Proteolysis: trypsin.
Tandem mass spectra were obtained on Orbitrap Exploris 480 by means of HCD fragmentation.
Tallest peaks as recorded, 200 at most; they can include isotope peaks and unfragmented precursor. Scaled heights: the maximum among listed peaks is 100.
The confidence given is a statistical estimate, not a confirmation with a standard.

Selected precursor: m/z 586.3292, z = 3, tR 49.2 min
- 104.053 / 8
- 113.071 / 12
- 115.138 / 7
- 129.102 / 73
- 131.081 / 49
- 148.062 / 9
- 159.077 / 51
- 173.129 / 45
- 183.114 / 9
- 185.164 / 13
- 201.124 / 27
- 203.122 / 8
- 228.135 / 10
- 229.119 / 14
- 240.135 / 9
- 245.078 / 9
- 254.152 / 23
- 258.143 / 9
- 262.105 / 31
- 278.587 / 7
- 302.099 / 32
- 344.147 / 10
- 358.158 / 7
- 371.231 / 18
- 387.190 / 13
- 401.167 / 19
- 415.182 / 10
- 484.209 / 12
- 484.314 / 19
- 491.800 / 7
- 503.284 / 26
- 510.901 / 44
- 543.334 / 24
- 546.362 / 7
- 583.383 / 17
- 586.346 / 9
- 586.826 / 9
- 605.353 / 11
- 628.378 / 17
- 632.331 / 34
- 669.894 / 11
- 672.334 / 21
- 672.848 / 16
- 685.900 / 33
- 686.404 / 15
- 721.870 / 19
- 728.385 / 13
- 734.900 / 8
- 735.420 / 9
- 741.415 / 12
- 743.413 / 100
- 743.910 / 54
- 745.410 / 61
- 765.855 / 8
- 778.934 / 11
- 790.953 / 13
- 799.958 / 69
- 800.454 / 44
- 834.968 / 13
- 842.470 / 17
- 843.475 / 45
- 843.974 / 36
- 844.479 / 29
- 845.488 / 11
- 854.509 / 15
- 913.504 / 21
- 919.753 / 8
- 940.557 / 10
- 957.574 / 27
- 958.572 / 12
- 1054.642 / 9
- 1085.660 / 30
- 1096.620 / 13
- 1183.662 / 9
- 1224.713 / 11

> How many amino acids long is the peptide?
Length: 16 residues.

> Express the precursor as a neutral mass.
Applying (m/z − 1.00728) × 3 yields 1755.966 Da.

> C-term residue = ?
E = glutamate.

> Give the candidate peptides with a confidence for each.
ASLDDAVKLVLEKINE
Posterior probability: 99%

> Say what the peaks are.
131.081 a2+, 148.062 y1+, 159.077 b2+, 173.129 int SL-CO, 183.114 int SL-H2O, 201.124 int SL, 228.135 int IN, 229.119 int LD, 245.078 y2-NH3+, 254.152 b3-H2O+, 262.105 y2+, 302.099 int DDA, 344.147 int LDD, 358.158 y3-NH3+, 371.231 int LEK, 387.190 b4+, 401.167 int DDAV, 415.182 int LDDA, 484.209 b5-H2O+, 484.314 int LEKI, 503.284 y4+, 543.334 y9++, 632.331 y5+, 685.900 y12++, 686.404 y12++ 13C, 728.385 y6-NH3+, 734.900 y13-NH3++, 743.413 y13++, 743.910 y13++ 13C, 745.410 y6+, 790.953 y14-H2O++, 799.958 y14++, 800.454 y14++ 13C, 834.968 y15-NH3++, 843.475 y15++, 843.974 y15++ 13C, 844.479 y15++ 13C2, 913.504 b9+, 957.574 y8+, 958.572 y8+ 13C, 1085.660 y9+

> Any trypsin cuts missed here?
Uncut after K8 and K13; total 2.